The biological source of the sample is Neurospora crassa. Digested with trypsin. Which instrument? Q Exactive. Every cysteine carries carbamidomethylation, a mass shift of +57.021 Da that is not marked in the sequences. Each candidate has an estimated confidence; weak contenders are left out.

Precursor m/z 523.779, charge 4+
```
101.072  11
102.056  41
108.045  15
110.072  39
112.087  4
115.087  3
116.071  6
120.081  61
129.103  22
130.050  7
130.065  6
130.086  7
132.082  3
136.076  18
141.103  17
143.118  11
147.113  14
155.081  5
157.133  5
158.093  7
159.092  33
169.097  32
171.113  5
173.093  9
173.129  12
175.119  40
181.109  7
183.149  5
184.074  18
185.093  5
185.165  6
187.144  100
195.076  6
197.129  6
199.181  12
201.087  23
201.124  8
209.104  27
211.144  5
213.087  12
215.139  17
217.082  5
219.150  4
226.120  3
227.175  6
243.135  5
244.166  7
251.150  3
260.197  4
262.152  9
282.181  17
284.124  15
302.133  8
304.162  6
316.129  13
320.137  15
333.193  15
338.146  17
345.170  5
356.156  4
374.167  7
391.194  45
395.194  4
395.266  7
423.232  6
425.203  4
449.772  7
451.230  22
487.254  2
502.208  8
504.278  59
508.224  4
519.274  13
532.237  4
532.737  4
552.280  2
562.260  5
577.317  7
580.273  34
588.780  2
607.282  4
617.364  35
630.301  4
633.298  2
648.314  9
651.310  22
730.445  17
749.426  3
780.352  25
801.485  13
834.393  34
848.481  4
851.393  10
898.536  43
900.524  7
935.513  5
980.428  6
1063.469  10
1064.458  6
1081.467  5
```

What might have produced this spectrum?
HAELEAEAETLPALLLSER
Confidence: 0.99
Next best: none

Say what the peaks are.
175.12 (y1); 304.16 (y2); 391.19 (y3); 504.28 (y4); 617.36 (y5); 730.45 (y6); 801.49 (y7); 898.54 (y8); 449.77 (y8(2+)); 209.10 (b2); 338.15 (b3); 451.23 (b4); 226.12 (b4(2+)); 580.27 (b5); 651.31 (b6); 780.35 (b7); 851.39 (b8); 980.43 (b9); 158.09 (y1-NH3); 374.17 (y3-NH3); 487.25 (y4-NH3); 320.14 (b3-H2O); 562.26 (b5-H2O); 633.30 (b6-H2O); 1063.47 (b10-H2O); 532.24 (b10-H2O(2+)); 588.78 (b11-H2O(2+)); 181.11 (a2); 423.23 (a4); 552.28 (a5); 519.27 (p-H2O(4+)); 141.10 (internal PA-CO); 169.10 (internal PA); 173.09 (internal AE-CO); 173.13 (internal LS-CO); 183.15 (internal LP-CO); 187.14 (internal TL-CO); 197.13 (internal TL-H2O); 199.18 (internal LL-CO); 201.09 (internal AE); 201.12 (internal LS); 211.14 (internal LP); 215.14 (internal TL); 217.08 (internal SE); 227.18 (internal LL); 243.14 (internal EL); 282.18 (internal LPA); 284.12 (internal AET-H2O); 302.13 (internal AET); 395.27 (internal LPAL); 102.06 (immonium E); 110.07 (immonium H); 112.09 (immonium R-NH3); 532.74 (b10-H2O(2+) 13C)

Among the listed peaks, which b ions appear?
b2, b3, b4, b5, b6, b7, b8 and b9.

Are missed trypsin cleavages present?
No missed sites.